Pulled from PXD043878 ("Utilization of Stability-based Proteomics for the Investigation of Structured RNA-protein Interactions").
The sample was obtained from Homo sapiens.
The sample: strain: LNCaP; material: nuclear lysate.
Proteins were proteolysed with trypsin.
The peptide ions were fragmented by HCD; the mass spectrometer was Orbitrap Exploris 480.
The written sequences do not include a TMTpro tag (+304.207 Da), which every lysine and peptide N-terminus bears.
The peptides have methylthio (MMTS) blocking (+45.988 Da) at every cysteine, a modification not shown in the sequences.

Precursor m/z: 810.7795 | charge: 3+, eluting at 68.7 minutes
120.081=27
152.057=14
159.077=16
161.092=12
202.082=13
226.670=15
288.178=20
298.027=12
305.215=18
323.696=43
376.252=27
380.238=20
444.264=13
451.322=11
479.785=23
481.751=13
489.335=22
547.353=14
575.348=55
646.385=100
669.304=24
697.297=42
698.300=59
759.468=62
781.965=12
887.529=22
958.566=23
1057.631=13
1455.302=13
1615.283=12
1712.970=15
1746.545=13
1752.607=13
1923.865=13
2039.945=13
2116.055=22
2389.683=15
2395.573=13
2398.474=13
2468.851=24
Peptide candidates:
  AQAALQAVNSVQSGNLALAASAA (0.90)
Formula: C97[13C]7H177N29[15N]2O35
Intensity explained: 38%
Cleavages seen: 8 of 22
Protein: Polypyrimidine tract-binding protein 1 (PTBP1, P26599)
Residues: 147-169
Termini: one end was not made by the enzyme
Residues the ladder does not order: Q2-A3, N9-S21
Ion assignments: 161.092: y2 | 305.215: cleaved tag | 376.252: b1 | 547.353: a3 | 575.348: b3 | 646.385: b4 | 759.468: b5 | 887.529: b6 | 958.566: b7 | 1057.631: b8